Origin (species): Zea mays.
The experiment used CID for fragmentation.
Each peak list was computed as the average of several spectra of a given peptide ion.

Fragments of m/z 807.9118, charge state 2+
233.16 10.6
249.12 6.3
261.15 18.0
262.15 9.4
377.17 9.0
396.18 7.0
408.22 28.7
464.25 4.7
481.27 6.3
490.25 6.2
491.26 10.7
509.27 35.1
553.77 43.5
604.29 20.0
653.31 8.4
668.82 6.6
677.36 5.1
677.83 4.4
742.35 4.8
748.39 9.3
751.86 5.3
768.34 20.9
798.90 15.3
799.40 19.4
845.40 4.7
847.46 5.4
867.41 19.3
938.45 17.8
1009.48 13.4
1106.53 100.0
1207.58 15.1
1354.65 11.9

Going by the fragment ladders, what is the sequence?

Neutral precursor mass: 1613.809 Da, from m/z 807.9118 at charge 2+.

Reading from the C-terminal end, the y series starts at water plus a proton (19.018):
y2 262.15: +243.13 = a gap, perhaps D + K, or R + S
y3 377.17: +115.02 = a gap consistent with D
y4 490.25: +113.08 = L/I
y5 653.31: +163.06 = Y
y6 768.34: +115.03 = D
y7 867.41: +99.07 = V
y8 938.45: +71.04 = A
y9 1009.48: +71.03 = A
y10 1106.53: +97.05 = P
y11 1207.58: +101.05 = T
y12 1354.65: +147.07 = F
MH+ exceeds the last y ion by 260.17, corresponding to a gap, perhaps F + L/I

b ions, from the N-terminus, starting at a proton (1.007):
b2 261.15: +260.14 = a gap, perhaps F + L/I
b3 408.22: +147.07 = F
b4 509.27: +101.05 = T
b6 677.36: +168.09 = a gap, perhaps A + P
b7 748.39: +71.03 = A
b8 847.46: +99.07 = V

That gives <260.14>FTPAAVDYL<115.02><243.13>; these steps do not settle the rest. Each L may be isoleucine.

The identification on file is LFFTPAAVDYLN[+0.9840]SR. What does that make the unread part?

260.14 Da is LF, whose residues add up to 260.152.
115.02 Da is N[+0.9840], whose residues add up to 115.027.
243.13 Da is SR, whose residues add up to 243.133.
Peptide mass: 1613.809 Da (calculated).

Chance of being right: 99%
Annotation:
262.15	y2
377.17	y3
490.25	y4
653.31	y5
768.34	y6
867.41	y7
938.45	y8
1009.48	y9
1106.53	y10
553.77	y10++
1207.58	y11
604.29	y11++
1354.65	y12
677.83	y12++
261.15	b2
408.22	b3
509.27	b4
677.36	b6
748.39	b7
847.46	b8
668.82	y12-H2O++
742.35	y13-H2O++
491.26	b4-H2O
233.16	a2
481.27	a4
798.90	parent-H2O++
249.12	internal-FT
396.18	internal-FFT
799.40	parent-H2O++ 13C